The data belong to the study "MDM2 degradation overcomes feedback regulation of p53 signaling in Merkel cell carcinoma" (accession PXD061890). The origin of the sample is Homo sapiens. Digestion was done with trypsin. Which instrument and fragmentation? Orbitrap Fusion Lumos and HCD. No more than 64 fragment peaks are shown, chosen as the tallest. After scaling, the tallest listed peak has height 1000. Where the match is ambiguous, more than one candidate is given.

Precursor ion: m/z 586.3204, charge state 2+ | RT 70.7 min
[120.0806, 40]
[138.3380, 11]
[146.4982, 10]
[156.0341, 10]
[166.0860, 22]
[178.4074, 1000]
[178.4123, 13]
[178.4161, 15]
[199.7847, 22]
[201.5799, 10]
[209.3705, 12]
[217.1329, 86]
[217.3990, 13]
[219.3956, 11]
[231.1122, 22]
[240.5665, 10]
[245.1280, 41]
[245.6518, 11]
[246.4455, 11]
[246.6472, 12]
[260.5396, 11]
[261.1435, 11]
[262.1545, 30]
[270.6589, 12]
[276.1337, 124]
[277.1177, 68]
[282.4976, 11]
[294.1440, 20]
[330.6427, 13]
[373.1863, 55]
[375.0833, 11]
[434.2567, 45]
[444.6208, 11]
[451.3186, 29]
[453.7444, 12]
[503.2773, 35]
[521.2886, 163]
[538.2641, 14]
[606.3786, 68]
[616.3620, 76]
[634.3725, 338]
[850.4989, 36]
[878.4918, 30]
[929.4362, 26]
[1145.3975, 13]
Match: [TMTpro]-ESLPFQF
Match confidence: high
Other contenders: none in contention
Calculated monoisotopic mass: 1170.6246 Da
Share of listed intensity explained: 43%
Protein: 3'-5' RNA helicase YTHDC2 (YTHDC2, Q9H6S0)
Location: 1377-1383
Specificity: one end was not made by the enzyme
Interpreted peaks:
166.0860: y1
294.1440: y2
538.2641: y4
434.2567: b1
521.2886: b2
634.3725: b3
878.4918: b5
276.1337: y2-H2O
277.1177: y2-NH3
503.2773: b2-H2O
616.3620: b3-H2O
606.3786: a3
850.4989: a5
373.1863: internal-PFQ
120.0806: Imm-F